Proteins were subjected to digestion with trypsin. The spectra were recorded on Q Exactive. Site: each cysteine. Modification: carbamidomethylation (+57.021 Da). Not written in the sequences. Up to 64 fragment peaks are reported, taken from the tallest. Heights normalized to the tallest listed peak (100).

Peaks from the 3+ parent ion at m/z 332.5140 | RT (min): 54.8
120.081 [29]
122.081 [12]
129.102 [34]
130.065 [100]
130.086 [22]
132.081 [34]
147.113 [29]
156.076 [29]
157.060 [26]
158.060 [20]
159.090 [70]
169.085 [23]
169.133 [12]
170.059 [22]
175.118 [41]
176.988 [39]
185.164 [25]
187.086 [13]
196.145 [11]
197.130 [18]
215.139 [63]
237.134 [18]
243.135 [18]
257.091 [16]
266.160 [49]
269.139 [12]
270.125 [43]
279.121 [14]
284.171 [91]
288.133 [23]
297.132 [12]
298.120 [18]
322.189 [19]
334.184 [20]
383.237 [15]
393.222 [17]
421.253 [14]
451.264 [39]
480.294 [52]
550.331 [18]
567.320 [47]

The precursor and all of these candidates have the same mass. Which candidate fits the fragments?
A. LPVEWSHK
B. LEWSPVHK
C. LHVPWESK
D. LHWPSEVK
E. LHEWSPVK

It's B: LEWSPVHK. The number of matched b and y ions is 2 for A, 6 for B, 1 for C, 1 for D and 1 for E.

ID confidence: near certain, 99%
Identified fragments:
y1	147.113
y2	284.171
y3	383.237
y4	480.294
y5	567.320
b2	243.135
y1-H2O	129.102
y1-NH3	130.086
y2-H2O	266.160
a2	215.139
internal PVH	334.184
W immonium	159.090